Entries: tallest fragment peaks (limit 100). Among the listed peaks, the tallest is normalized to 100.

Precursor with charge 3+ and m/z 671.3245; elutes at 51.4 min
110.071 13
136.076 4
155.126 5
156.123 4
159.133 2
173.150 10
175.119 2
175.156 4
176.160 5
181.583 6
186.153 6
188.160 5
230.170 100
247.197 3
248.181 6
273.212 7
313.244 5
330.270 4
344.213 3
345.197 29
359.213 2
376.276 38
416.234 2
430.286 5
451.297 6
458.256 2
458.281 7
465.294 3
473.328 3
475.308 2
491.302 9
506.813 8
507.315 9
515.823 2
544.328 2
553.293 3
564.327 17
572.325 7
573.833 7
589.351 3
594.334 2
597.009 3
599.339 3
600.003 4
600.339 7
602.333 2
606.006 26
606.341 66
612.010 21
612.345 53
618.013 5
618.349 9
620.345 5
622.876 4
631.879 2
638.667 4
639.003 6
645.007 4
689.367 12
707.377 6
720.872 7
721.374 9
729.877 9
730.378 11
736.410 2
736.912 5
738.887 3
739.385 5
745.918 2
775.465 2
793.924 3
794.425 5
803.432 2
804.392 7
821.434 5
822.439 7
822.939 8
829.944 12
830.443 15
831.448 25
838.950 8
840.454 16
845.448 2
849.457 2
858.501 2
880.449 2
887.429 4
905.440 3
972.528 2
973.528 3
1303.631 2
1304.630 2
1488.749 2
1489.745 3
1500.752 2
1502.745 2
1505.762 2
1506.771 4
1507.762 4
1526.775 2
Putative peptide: [TMT6plex]-DINK[TMT6plex]T[Phospho]DS[Phospho]EDK[TMT6plex]
Reliability: 99%
Modified residues: a TMT 6/10/11-plex tag on the N-terminus, a TMT 6/10/11-plex tag on K4, phosphorylation on T5, phosphorylation on S7 and a TMT 6/10/11-plex tag on K10 | Mass error: -0.2 ppm | Share of listed intensity explained: 33% | Order taken from the database: T5-S7
Labelled peaks:
mz,ion
230.170,cleaved tag
345.197,b(1)
376.276,y(1)
430.286,a(2)
458.281,b(2)
465.294,b(4)(2+)
491.302,y(2)
506.813,b(5)-H3PO4(2+)
507.315,b(5)-H3PO4(2+) iso1
544.328,a(3)
564.327,b(6)-H3PO4(2+)
572.325,b(3)
602.333,y(3)-H2O
620.345,y(3)
638.667,precursor-H3PO4(3+)
639.003,precursor-H3PO4(3+) iso1
689.367,y(4)-H3PO4
804.392,y(5)-H3PO4

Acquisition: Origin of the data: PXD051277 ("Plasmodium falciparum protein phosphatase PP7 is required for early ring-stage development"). The sample comes from Plasmodium falciparum 3D7. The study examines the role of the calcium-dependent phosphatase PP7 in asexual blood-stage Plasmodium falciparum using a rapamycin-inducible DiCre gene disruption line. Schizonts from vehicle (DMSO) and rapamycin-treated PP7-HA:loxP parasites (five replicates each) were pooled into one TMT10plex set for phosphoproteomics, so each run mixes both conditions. Sample conditions: strain: 3D7 DiCre PP7-HA:loxP; material: schizonts (saponin-lysed parasite pellet); medium: RPMI 1640 with Albumax II in human erythrocytes; extract: SMOAC phosphopeptide enrichment, basic reversed-phase fractionation; tmt channels: vehicle (DMSO) vs rapamycin-induced PP7 disruption, 5 each; fraction: fraction 4. Proteins were subjected to digestion with trypsin. Tandem mass spectra were obtained on Orbitrap Eclipse by means of HCD fragmentation.